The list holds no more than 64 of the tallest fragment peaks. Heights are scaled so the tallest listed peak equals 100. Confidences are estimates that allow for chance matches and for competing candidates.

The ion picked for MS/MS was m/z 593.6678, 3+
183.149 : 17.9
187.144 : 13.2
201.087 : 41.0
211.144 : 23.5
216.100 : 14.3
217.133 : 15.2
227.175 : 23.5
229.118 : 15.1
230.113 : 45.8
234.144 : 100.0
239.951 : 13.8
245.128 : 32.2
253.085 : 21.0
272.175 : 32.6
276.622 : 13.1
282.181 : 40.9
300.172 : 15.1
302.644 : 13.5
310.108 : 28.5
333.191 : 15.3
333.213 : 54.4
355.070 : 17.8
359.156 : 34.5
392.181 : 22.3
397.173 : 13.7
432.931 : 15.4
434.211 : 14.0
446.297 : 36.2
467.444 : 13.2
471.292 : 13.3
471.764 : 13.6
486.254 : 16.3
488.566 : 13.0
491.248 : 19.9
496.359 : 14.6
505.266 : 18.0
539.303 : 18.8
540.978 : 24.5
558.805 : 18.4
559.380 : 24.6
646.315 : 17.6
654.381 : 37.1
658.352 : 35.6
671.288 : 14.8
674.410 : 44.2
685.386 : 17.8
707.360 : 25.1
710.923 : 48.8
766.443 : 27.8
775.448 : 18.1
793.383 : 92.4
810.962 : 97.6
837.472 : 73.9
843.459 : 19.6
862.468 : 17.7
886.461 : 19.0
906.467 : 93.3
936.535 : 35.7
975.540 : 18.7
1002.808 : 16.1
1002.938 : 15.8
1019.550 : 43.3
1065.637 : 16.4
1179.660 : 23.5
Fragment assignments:
- 234.14: y2 +SK
- 333.21: y3 +V
- 446.30: y4 +I
- 559.38: y5 +I
- 674.41: y6 +D
- 837.47: y7 +Y
- 936.54: y8 +V
- 1179.66: y10 +DK
- 654.38: y11^2 +K
- 710.92: y12^2 +I
- 775.45: y13^2 +E
- 810.96: y14^2 +A
- 540.98: y14^3
- 230.11: b3 +SAA
- 359.16: b4 +E
- 843.46: b8
- 471.76: b9^2 +V
- 766.44: y13-H2O^2
- 658.35: b12-H2O^2
- 201.09: int(AE)
- 227.18: int(II)
- 229.12: int(DI)
- 392.18: int(YDI)
- 471.29: int(KDKV)
- 486.25: int(EIKD)
- 491.25: int(VYDI)
- 505.27: int(YDII)
Rank 1: SAAEIKDKVYDIIVSK (prob. 0.99)
Modifications: none
Chemical formula: C80H135N19O26
Calculated monoisotopic mass: 1777.9826 Da
Mass error: -0.6 ppm
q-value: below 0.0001
Source protein: Acyl carrier protein (acpP, Q8KAN9)
Residues: 2-17
Species: Chlorobaculum tepidum
Precursor neutral mass: 1777.982 Da
Residues the ladder does not order: S1-A2, D7-K8, S15-K16
Looks chimeric with: APLIFQDLDR (2+, m/z 594.32): b3 282.18, y5 646.32, y6 793.38, y7 906.47, y8 1019.55

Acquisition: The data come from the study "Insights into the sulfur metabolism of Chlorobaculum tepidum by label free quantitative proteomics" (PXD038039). This one is from Chlorobaculum tepidum TLS. Recorded for this sample: material: whole cell lysate; time: 20 hours post incubation. Protein cleavage by trypsin. Fragmentation was done with HCD.